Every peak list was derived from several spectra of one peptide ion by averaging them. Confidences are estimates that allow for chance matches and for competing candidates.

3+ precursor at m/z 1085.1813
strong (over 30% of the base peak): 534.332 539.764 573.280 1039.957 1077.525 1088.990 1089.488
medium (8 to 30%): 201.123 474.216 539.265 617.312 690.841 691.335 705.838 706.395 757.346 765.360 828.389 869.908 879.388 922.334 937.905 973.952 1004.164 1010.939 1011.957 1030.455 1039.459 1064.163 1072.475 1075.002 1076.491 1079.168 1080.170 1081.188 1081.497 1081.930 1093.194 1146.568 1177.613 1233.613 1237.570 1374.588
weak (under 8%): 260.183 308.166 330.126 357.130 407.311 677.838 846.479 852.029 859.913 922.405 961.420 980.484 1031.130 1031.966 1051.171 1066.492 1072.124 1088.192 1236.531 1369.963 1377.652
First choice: HVAIIGPSANDAYAM(+15.99)GGDYTGVPC(+57.02)NPTTFLK [90%]
Peak assignments: 706.395 y6, 980.484 y8, 1077.525 y9, 539.265 y9(2+), 1233.613 y11, 617.312 y11(2+), 308.166 b3, 534.332 b5, 846.479 b9, 1146.568 b12, 690.841 b14(2+), 1010.939 b20(2+), 1039.459 b21(2+), 1088.990 b22(2+), 1030.455 b21-H2O(2+), 1079.168 parent-H2O(3+), 691.335 b14(2+) 13C, 1039.957 b21(2+) 13C, 1089.488 b22(2+) 13C

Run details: Organism(s): Zea mays. Fragmentation was done with CID.